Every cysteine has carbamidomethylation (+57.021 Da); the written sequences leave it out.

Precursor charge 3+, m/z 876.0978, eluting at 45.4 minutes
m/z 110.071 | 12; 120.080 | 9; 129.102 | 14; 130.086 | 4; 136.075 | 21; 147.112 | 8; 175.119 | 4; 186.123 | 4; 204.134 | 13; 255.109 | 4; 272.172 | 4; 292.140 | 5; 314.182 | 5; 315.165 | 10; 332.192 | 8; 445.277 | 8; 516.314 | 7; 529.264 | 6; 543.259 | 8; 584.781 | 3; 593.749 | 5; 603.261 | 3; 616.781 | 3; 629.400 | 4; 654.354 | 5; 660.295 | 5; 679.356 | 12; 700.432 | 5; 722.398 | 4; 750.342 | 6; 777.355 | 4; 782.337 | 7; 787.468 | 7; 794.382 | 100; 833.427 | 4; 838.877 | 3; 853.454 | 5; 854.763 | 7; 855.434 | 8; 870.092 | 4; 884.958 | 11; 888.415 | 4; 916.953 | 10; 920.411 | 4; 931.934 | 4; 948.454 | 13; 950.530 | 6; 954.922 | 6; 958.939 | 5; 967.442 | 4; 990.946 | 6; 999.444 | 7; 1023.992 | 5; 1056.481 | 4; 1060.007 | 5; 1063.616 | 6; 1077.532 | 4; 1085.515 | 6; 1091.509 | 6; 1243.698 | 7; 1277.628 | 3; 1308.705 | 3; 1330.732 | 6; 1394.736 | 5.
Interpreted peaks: 147.112 is y1 +K, 204.134 is y2 +G, 332.192 is y3 +Q, 445.277 is y4 +L, 516.314 is y5 +A, 629.400 is y6 +L, 700.432 is y7 +A, 787.468 is y8 +S, 950.530 is y9 +Y, 1063.616 is y10 +L, 654.354 is y12++ +PM[Oxidation], 1394.736 is y13 +S, 916.953 is y17++, 679.356 is b5, 794.382 is b6 +D, 948.454 is b8 +PG, 1085.515 is b9 +H, 543.259 is b9++, 616.781 is b10++ +M[Oxidation], 660.295 is b11++ +S, 782.337 is b13++ +PM[Oxidation], 838.877 is b14++ +L, 920.411 is b15++ +Y, 999.444 is b17++ +SA, 1091.509 is b19++ +LA, 129.102 is y1-H2O, 130.086 is y1-NH3, 186.123 is y2-H2O, 314.182 is y3-H2O, 315.165 is y3-NH3, 1243.698 is y12-CH4SO, 1330.732 is y13-CH4SO, 884.958 is y17-CH4SO++, 255.109 is b2-NH3, 777.355 is b6-NH3, 954.922 is b16-H2O++, 990.946 is b17-NH3++, 854.763 is p-CH4SO+++, 870.092 is p-H2O+++, 292.140 is internal PGH, 110.071 is imm(H), 120.080 is imm(F), 136.075 is imm(Y)
Putative peptide: DRFFLDPGHM[Oxidation]SPM[Oxidation]LYSALALQGK
Estimated probability: 99%
Formula: C118H180N30O34S2
Calculated mass: 2625.2720 Da
Explained intensity: 81%
Backbone bonds with an ion: 16 of 22
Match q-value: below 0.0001
Precursor neutral mass: 2625.272 Da

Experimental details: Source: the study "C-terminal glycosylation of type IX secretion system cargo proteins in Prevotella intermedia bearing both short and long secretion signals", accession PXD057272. The sample analysed here came from Prevotella intermedia ATCC 25611 = DSM 20706. Conditions of this sample: strain: ATCC 25611; medium: brain-heart infusion and tryptic soy broth with hemin, vitamin K and cysteine; time: 24 h growth. The peptides come from proteins digested with trypsin. Instrument for these spectra: Orbitrap Fusion Lumos.